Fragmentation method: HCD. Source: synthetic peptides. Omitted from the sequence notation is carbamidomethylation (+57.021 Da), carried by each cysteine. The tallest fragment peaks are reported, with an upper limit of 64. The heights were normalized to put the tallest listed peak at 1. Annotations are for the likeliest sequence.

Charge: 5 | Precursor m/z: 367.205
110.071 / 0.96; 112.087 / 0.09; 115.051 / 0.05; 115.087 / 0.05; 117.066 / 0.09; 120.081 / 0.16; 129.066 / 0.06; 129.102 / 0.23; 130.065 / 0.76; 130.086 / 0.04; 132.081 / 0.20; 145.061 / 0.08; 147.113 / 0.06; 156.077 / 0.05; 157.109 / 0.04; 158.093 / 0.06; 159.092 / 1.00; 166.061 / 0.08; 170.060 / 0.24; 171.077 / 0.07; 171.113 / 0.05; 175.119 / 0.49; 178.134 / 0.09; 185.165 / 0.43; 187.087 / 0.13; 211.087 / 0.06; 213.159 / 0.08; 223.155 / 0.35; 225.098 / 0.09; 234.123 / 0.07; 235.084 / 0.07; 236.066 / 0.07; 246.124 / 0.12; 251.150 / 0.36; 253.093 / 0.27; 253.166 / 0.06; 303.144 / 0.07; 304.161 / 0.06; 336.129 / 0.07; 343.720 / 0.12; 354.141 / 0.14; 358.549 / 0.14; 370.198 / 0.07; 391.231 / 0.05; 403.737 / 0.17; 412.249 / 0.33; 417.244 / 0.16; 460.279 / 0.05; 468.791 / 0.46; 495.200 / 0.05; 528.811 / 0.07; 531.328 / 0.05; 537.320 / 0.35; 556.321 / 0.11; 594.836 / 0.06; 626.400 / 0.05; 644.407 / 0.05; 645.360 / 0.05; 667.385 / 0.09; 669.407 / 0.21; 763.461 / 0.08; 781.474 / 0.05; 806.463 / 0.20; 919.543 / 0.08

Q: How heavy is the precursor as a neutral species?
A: First m/z − 1.00728, then × 5: 1830.989 Da.

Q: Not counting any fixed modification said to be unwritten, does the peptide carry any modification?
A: No, there is none to report.

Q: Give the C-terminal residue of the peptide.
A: Residue: arginine (R).

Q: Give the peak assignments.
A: y(1)+ = 175.119, y(2)+ = 304.161, y(3)+ = 417.244, y(5)++ = 343.720, y(6)++ = 412.249, y(7)++ = 468.791, y(8)++ = 537.320, y(8)+++ = 358.549, y(9)++ = 594.836, y(10)++ = 645.360, b(2)+ = 213.159, y(1)-H2O+ = 157.109, y(1)-NH3+ = 158.093, y(4)-NH3+ = 556.321, y(5)-NH3+ = 669.407, y(6)-NH3+ = 806.463, y(6)-NH3++ = 403.737, y(7)-NH3+ = 919.543, y(7)-NH3++ = 460.279, y(8)-NH3++ = 528.811, a(2)+ = 185.165, internal GS-CO = 117.066, internal GS = 145.061, internal IG = 171.113, internal HL-CO = 223.155, internal DH-CO = 225.098, internal HL = 251.150, internal DH = 253.093, internal TDH-H2O = 336.129, internal TDH = 354.141, H immonium = 110.071, R-NH3 immonium = 112.087, W immonium = 159.092

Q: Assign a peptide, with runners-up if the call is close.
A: VIGSWTDHLHLRIER
Posterior probability: 0.99
Lower-ranked matches: none close